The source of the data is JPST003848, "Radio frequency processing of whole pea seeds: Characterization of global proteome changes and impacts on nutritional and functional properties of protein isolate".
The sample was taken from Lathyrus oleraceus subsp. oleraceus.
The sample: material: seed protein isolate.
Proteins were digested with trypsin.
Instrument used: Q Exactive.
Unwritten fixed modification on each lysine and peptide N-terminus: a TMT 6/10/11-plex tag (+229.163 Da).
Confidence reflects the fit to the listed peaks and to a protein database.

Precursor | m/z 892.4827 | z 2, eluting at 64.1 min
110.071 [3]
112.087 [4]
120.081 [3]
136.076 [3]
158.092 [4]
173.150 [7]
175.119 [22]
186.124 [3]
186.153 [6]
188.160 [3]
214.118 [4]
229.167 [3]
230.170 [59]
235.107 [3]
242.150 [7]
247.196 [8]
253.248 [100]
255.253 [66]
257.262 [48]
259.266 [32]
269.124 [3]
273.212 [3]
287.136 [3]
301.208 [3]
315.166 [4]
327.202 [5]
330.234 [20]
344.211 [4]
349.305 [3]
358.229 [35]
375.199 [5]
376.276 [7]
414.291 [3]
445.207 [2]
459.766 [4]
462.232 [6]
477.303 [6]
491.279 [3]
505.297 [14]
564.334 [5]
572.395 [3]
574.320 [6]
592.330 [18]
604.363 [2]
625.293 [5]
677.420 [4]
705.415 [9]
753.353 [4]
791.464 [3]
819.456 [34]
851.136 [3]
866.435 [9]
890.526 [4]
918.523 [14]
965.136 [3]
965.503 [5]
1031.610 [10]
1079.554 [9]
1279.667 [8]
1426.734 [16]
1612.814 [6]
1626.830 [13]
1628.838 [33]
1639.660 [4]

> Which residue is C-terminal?
Arginine, written R.

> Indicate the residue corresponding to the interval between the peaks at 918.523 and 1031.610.
It works out to 113.087, which fits leucine or isoleucine (L/I) (residue mass 113.084).

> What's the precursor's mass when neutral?
1782.951 Da = 2 × (m/z − 1.00728).

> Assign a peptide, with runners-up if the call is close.
QFSINVLQYSAER (secure, 99%)

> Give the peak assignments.
whole tag (230.170), b1+ (358.229), b5+ (819.456), y1+ (175.119), a1+ (330.234), b3+ (592.330), y12+ (1426.734), b2+ (505.297), b6+ (918.523), b7+ (1031.610), y7+ (866.435), y9+ (1079.554), b4+ (705.415), y11+ (1279.667), a2+ (477.303), b3-H2O+ (574.320), y4+ (462.232), int. INV (327.202), a3+ (564.334), y8+ (965.503), y5+ (625.293), y3+ (375.199), a4+ (677.420), Imm-R-NH3 (112.087), y1-NH3+ (158.092), int. SIN (315.166), a6+ (890.526), y6+ (753.353), y2-NH3+ (287.136), Imm-F (120.081), a5+ (791.464), Imm-Y (136.076), y4-NH3+ (445.207)

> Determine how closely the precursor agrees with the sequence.
theoretical_mz=892.4806; error=+2.3 ppm.

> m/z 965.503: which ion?
m/z 965.503: y8+, the last 8 residues (VLQYSAER), charge 1+.